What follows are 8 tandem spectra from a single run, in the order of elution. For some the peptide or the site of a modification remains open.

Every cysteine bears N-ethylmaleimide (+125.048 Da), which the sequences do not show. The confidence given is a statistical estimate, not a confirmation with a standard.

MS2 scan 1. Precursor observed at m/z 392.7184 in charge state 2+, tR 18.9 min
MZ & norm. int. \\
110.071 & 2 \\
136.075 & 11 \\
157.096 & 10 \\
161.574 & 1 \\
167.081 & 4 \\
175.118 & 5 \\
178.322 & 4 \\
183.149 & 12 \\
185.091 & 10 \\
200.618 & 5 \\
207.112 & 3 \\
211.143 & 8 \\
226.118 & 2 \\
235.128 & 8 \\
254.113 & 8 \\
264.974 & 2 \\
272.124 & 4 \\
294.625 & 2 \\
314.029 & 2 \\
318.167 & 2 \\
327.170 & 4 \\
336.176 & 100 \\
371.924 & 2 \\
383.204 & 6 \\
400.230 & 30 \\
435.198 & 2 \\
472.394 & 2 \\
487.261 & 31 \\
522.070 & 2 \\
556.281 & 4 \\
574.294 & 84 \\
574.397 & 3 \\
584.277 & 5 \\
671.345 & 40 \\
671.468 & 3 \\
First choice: LPSSPGAR
Match probability: 0.90
Theoretical neutral mass: 783.4239 Da; Share of listed intensity explained: 89%; Neutral mass: 783.422 Da
Fragment assignments:
y1	175.118
y4	400.230
y4^2+	200.618
y5	487.261
y6	574.294
y7	671.345
y7^2+	336.176
b2	211.143
y4-NH3	383.204
y5-H2O^2+	235.128
y6-H2O	556.281
y7-H2O^2+	327.170
a2	183.149
internal PS-CO	157.096
internal PS-H2O	167.081
internal PS	185.091
internal PGA	226.118
internal PSS-H2O	254.113
internal PSS	272.124

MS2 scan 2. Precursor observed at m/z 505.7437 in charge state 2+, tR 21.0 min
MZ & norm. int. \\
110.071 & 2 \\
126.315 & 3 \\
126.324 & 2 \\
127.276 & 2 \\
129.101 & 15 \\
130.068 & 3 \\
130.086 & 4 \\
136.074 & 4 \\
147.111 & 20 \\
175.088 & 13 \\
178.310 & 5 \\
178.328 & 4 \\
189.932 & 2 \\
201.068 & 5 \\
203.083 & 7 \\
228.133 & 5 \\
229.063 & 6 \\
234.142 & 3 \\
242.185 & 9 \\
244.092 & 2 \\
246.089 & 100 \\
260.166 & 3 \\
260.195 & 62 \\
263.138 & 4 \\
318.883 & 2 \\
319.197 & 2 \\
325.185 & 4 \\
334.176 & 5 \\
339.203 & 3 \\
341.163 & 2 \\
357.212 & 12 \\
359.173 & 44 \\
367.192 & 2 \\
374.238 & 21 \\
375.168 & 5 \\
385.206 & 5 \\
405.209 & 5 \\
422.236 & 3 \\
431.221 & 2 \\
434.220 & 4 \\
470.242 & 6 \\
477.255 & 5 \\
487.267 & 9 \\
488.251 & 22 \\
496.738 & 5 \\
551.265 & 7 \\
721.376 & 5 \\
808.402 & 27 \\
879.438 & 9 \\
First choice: MASGITTDSK
Match probability: 0.95
Theoretical neutral mass: 1009.4750 Da; Share of listed intensity explained: 24%; Neutral mass: 1009.473 Da
Fragment assignments:
y1	147.111
y2	234.142
y5	551.265
y7	721.376
y8	808.402
y9	879.438
b2	203.083
y1-H2O	129.101
y1-NH3	130.086
y9-H2O^2+	431.221
a2	175.088
precursor-H2O^2+	496.738

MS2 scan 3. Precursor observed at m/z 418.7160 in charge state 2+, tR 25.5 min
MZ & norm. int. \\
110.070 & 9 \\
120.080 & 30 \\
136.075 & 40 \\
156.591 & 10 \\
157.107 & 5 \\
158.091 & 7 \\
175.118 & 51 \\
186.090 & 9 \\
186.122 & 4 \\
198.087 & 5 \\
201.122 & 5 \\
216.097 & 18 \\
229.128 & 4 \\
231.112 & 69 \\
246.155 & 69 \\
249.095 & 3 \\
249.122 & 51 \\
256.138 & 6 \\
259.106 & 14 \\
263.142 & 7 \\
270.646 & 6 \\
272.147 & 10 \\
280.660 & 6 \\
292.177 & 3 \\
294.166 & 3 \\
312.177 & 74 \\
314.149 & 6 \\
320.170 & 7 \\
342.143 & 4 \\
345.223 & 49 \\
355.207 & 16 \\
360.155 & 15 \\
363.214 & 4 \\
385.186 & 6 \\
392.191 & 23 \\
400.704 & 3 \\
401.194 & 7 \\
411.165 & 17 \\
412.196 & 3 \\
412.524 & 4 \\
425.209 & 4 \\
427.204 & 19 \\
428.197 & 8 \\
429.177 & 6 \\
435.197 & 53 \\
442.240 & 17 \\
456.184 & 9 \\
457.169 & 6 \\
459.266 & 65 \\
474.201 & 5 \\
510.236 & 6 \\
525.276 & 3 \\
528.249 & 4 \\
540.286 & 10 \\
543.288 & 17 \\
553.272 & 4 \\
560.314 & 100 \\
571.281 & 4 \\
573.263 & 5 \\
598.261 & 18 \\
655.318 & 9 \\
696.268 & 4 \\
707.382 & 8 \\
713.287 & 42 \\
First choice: EFTNVAR
Match probability: 0.99
Theoretical neutral mass: 835.4188 Da; Share of listed intensity explained: 50%; Neutral mass: 835.417 Da
Fragment assignments:
y1	175.118
y2	246.155
y3	345.223
y4	459.266
y5	560.314
y5^2+	280.660
y6	707.382
y1-H2O	157.107
y1-NH3	158.091
y2-NH3	229.128
y4-NH3	442.240
y5-NH3	543.288
y5-NH3^2+	272.147
b2-H2O	259.106
b3-H2O	360.155
b4-H2O	474.201
b5-H2O	573.263
a2	249.122
internal TN-H2O	198.087
internal TN	216.097
immonium F	120.080
Probably mixed in: RYDYDLDHR (3+, m/z 418.19): y2 312.177, b2 320.170, y3 427.204, b3 435.197, y4 540.286, b4 598.261, y5 655.318, b5 713.287

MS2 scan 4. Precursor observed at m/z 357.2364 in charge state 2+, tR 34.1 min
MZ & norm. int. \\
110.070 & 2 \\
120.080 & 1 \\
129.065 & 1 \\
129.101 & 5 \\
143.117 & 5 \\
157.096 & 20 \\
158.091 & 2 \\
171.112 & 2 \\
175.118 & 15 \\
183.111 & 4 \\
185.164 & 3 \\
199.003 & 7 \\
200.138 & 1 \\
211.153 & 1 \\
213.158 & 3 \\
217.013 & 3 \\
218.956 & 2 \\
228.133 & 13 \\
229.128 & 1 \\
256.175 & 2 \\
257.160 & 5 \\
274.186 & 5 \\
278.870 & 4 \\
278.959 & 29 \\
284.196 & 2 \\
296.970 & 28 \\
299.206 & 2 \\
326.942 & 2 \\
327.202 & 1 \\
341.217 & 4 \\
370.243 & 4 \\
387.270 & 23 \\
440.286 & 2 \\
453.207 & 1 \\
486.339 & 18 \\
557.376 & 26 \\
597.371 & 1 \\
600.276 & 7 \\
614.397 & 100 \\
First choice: VGAVLVR
Match probability: 0.98
Theoretical neutral mass: 712.4596 Da; Share of listed intensity explained: 74%; Neutral mass: 712.458 Da
Fragment assignments:
y1	175.118
y2	274.186
y3	387.270
y4	486.339
y5	557.376
y6	614.397
b2	157.096
b3	228.133
b4	327.202
b5	440.286
y1-NH3	158.091
y2-H2O	256.175
y2-NH3	257.160
y3-NH3	370.243
y6-NH3	597.371
a2	129.101
a3	200.138
a4	299.206
internal GA	129.065
internal AV-CO	143.117
internal AV	171.112
internal VL-CO	185.164
internal VL	213.158
internal AVL	284.196
internal GAVL	341.217

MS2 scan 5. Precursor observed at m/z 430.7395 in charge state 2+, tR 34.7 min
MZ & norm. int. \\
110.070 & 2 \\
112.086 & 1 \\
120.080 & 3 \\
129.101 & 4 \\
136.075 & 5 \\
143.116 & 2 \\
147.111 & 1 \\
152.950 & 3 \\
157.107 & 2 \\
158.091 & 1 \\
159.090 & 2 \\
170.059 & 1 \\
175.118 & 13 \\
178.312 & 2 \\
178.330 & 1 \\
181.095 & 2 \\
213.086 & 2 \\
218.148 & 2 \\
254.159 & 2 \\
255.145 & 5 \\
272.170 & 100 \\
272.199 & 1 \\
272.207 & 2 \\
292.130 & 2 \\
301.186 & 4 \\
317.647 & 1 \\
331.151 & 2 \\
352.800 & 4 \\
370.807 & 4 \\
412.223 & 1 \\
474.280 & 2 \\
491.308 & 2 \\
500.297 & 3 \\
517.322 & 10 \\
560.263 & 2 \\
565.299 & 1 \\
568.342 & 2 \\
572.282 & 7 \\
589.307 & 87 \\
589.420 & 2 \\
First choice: RGFLDPR
Match probability: 0.30
Neutral mass: 859.464 Da
Fragment assignments:
y1	175.118
y2	272.170
b4	474.280
b5	589.307
y1-H2O	157.107
y1-NH3	158.091
y2-H2O	254.159
y2-NH3	255.145
b5-NH3	572.282
internal DP	213.086
immonium R-NH3	112.086
immonium F	120.080

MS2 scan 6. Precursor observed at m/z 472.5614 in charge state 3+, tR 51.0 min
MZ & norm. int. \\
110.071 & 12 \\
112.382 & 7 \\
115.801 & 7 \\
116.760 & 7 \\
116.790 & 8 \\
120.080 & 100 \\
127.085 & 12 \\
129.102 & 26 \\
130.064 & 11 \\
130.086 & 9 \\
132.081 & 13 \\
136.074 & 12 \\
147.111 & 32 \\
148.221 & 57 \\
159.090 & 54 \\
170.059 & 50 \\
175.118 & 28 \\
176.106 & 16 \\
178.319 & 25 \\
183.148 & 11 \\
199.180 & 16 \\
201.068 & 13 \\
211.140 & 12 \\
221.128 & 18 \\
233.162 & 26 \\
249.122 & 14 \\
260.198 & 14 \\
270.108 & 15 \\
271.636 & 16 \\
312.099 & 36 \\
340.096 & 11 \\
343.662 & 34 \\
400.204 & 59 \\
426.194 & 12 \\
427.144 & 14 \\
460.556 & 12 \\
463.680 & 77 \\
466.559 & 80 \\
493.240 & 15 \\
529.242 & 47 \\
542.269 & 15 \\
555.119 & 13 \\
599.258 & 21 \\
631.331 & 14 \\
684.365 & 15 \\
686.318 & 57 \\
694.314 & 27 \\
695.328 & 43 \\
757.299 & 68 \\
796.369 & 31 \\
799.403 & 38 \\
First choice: QCFILGSHNSGK
Match probability: 0.75
Neutral mass: 1414.662 Da
Fragment assignments:
y1	147.111
y5	542.269
y5^2+	271.636
y7	686.318
y7^2+	343.662
y8	799.403
y8^2+	400.204
y1-H2O	129.102
y1-NH3	130.086
b2-NH3	340.096
b4-H2O	599.258
precursor-H2O^3+	466.559
immonium H	110.071
immonium F	120.080

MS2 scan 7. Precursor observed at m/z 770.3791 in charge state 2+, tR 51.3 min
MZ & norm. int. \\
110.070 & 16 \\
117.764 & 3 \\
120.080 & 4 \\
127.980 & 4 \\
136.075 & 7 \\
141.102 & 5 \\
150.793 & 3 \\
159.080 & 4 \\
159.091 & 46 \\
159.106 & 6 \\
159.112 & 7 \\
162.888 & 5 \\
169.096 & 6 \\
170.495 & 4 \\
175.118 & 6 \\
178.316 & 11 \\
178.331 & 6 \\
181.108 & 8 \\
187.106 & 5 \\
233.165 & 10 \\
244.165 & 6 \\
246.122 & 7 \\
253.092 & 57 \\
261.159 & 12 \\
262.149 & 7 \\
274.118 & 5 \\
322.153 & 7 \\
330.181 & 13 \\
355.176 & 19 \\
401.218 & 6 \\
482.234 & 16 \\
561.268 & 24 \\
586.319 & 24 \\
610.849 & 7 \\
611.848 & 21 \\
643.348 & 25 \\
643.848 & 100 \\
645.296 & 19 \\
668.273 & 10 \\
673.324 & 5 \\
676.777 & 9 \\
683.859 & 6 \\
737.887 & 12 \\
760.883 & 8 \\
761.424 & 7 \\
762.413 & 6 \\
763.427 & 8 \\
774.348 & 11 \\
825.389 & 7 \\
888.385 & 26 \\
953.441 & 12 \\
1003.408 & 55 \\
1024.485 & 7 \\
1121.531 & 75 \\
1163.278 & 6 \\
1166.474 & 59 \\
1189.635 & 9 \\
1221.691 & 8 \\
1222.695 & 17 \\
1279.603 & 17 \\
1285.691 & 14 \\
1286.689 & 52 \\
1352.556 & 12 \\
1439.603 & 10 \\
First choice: IFSAPAGAASSFGSGGR
Match probability: 0.90
Theoretical neutral mass: 1538.7478 Da; Share of listed intensity explained: 19%; Neutral mass: 1538.744 Da
Fragment assignments:
y1	175.118
y9	825.389
y11	953.441
y12	1024.485
y13	1121.531
y13^2+	561.268
y15	1279.603
b2	261.159
b3-H2O	330.181
b4-H2O	401.218
a2	233.165
immonium F	120.080

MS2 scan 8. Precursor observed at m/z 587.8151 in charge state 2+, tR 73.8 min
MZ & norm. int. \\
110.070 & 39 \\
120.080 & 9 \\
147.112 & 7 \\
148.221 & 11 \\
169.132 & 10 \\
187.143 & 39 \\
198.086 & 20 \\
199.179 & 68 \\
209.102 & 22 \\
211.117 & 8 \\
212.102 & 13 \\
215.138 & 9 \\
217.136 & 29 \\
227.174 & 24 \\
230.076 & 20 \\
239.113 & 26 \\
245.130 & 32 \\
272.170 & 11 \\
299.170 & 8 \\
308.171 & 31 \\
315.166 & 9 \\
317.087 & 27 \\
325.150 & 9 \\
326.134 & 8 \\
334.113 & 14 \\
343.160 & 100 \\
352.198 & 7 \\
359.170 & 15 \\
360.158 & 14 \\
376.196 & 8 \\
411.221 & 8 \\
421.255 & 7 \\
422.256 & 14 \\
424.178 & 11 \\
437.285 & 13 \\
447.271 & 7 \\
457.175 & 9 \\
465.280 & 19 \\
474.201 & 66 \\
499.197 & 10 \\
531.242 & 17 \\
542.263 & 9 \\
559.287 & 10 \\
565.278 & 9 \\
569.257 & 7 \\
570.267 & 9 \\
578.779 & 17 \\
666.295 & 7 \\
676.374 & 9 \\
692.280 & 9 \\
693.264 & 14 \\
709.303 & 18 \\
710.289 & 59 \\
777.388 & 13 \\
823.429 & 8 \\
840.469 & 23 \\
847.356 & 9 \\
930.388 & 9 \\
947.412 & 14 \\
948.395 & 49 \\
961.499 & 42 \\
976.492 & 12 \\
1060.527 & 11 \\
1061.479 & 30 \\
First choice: no peptide assigned
Neutral mass: 1173.616 Da

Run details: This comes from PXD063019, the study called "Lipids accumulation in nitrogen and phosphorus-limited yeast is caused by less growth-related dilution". The study's record names Yarrowia lipolytica and Rhodotorula toruloides. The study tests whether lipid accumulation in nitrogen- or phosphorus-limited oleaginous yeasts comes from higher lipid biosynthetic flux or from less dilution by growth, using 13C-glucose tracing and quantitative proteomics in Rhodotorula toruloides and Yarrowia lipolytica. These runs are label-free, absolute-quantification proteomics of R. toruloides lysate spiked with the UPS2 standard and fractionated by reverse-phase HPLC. Sample conditions: strain: IFO0880; material: cells; method: label-free data-dependent acquisition, Orbitrap Fusion Lumos. The digest was prepared with trypsin. MS/MS fragmentation: HCD.